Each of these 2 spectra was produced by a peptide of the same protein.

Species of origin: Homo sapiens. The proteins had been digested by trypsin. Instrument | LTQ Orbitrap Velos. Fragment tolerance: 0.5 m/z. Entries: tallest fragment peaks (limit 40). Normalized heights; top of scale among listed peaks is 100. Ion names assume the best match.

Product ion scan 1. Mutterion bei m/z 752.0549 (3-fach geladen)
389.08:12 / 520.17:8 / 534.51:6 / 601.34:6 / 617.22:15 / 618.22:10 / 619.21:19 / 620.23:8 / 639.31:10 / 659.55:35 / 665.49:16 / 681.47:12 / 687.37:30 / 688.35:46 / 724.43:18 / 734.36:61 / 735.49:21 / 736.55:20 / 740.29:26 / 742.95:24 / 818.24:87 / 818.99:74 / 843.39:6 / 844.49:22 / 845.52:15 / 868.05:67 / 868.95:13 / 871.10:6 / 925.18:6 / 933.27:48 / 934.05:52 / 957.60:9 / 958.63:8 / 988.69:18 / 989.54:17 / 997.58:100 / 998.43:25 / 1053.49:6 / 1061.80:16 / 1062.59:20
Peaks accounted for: 681.47 (y6+), 844.49 (y7+ +Y), 957.60 (y8+ +I), 818.24 (y13++), 868.05 (y14++ +V), 933.27 (y15++ +M), 997.58 (y16++ +Q), 389.08 (b3+ +MEQ), 520.17 (b4+ +M), 619.21 (b5+ +V), 534.51 (y9-H2O++), 988.69 (y16-H2O++), 620.23 (b5+ isotope), 845.52 (y7+ isotope)
Possible identities:
#1 MEQMVFC(cam)QDQIYSVVLK(+4)K(+4) [secure, 99%]

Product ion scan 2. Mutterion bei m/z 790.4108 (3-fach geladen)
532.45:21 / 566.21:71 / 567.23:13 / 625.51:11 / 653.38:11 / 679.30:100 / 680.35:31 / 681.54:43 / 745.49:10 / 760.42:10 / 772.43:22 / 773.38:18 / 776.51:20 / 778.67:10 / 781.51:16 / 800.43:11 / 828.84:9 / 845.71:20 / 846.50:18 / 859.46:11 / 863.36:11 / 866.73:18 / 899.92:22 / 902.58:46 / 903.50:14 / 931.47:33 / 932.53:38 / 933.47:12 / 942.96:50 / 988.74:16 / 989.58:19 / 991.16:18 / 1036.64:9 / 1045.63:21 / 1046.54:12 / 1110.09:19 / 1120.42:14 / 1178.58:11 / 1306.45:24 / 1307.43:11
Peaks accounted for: 653.38 (y5+), 800.43 (y6+ +F), 931.47 (y7+ +M), 532.45 (y8++ +K(+4)), 1178.58 (y9+ +D), 625.51 (y10++ +A), 902.58 (y15++), 566.21 (b5+), 679.30 (b6+ +I), 863.36 (b8+ +PS), 1120.42 (b10+ +QE), 1306.45 (b12+ +AD), 932.53 (b16++), 1110.09 (b19++ +LIE), 1036.64 (b18-H2O++), 776.51 (b14-H2O++ or b7+), 1045.63 (b18++ or y8-H2O+), 567.23 (b5+ isotope), 680.35 (b6+ isotope), 1307.43 (b12+ isotope)
Possible identities:
#1 R(+6)C(cam)GADIPSQEADK(+4)MFFLIEK(+4) [secure, 99%]

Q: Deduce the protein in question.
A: Interferon-induced GTP-binding protein Mx2 (MX2, P20592).

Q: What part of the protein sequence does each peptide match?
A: RCGADIPSQEADKMFFLIEK (406-425), MEQMVFCQDQIYSVVLKK (574-591).

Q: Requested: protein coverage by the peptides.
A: They cover 38 of 715 residues (5%).